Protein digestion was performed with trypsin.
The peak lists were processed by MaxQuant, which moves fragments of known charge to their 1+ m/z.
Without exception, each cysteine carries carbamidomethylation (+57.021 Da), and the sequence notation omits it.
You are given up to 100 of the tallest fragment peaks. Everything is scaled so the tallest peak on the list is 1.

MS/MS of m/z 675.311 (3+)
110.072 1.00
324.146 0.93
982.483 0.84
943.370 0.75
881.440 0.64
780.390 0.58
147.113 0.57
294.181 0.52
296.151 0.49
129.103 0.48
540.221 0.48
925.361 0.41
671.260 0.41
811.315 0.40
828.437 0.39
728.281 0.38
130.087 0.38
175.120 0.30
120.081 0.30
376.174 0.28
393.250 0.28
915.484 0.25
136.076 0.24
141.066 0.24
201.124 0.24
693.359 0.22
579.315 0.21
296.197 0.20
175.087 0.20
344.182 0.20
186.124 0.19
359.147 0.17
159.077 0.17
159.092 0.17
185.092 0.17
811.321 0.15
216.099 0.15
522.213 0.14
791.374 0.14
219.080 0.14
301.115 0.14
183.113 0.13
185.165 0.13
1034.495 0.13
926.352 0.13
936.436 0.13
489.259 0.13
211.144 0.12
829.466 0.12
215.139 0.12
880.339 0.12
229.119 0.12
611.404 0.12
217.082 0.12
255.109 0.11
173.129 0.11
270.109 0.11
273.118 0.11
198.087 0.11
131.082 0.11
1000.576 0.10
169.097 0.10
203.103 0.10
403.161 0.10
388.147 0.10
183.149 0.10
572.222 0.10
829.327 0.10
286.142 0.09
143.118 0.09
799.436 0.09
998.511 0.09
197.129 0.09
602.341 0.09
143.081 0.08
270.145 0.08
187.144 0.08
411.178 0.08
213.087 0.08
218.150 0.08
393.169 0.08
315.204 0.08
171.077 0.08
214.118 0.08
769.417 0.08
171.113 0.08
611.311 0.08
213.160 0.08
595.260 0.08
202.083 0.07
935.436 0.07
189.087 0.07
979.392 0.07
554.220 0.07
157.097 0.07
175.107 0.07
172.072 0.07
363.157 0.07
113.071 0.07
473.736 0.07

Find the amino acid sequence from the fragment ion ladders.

Precursor m/z 675.311 at 3+ works out to 2022.911 Da neutral mass.

y ladder as read from the C-terminus, with water plus a proton (19.018) as the base:
y1 147.113: +128.095 = K
y2 294.181: +147.068 = F
y3 393.250: +99.069 = V
y ion 579.315: +186.065 = a gap that may be W, or A + D, or E + G (this step gives no order)
y ion 693.359: +114.044 = N
y ion 780.390: +87.031 = S
y ion 881.440: +101.050 = T
y ion 982.483: +101.043 = T
MH+ exceeds the last y ion by 1041.44, corresponding to a stretch of undetermined residues

b series read N-terminus first; origin at a proton (1.007):
b2 324.146: +323.139 = a gap that may be H + W (this step gives no order)
b3 411.178: +87.032 = S
b4 540.221: +129.043 = E
b5 671.260: +131.039 = M
b6 728.281: +57.021 = G
b7 829.327: +101.046 = T
b8 943.370: +114.043 = N

From b 943.370, y 982.483 and the neutral mass: 99.07 = V

Putting the steps together: (323.139 Da)SEMGTNVTTSN(186.065 Da)VFK. This is not a full sequence.

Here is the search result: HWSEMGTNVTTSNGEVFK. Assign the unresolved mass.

323.139 Da is HW, whose residues add up to 323.138.
186.065 Da is GE, whose residues add up to 186.064.
Whole peptide: calculated 2022.911 Da, measured 2022.911.

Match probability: 0.99
Labelled peaks:
immonium H	110.072
immonium F	120.081
y_1-H2O	129.103
y_1-NH3	130.087
int GT-CO	131.082
int GT-H2O	141.066
y_1	147.113
int GT	159.077
immonium W	159.092
int TS-H2O	171.077
int NG	172.072
int VT-CO	173.129
int TT-CO	175.107
int VT-H2O	183.113
int TT-H2O	185.092
int NV-CO	186.124
int TS	189.087
y_3 2+	197.129
int TN-H2O	198.087
int VT	201.124
int SN	202.083
int TT	203.103
int NV	214.118
int TN	216.099
int SE	217.082
int EV	229.119
int GTN-H2O	255.109
int GTN	273.118
int GEV	286.142
y_2	294.181
a_2	296.151
int NGE	301.115
b_2	324.146
int SNGE	388.147
b_3-H2O	393.169
y_3	393.250
int WSE	403.161
b_3	411.178
b_4-H2O	522.213
b_4	540.221
y_5	579.315
b_5	671.260
y_6	693.359
b_6	728.281
y_7	780.390
b_7-H2O	811.321
b_7	829.327
y_8	881.440
b_8-H2O	925.361
b_8-NH3	926.352
b_8	943.370
y_9	982.483